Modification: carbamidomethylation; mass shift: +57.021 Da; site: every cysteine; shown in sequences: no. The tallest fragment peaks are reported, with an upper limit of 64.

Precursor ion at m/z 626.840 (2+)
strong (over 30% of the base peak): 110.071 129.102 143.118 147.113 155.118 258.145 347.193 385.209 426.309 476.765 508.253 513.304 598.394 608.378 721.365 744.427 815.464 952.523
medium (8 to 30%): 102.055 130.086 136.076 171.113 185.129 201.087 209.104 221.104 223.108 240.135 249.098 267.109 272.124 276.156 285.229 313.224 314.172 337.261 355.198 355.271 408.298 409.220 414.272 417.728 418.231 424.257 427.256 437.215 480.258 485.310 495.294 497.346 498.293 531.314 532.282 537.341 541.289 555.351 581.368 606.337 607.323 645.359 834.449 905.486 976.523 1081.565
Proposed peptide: no peptide assigned
Neutral mass: 1251.665 Da

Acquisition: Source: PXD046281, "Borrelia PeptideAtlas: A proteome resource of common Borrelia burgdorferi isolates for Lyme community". organism=Borreliella burgdorferi.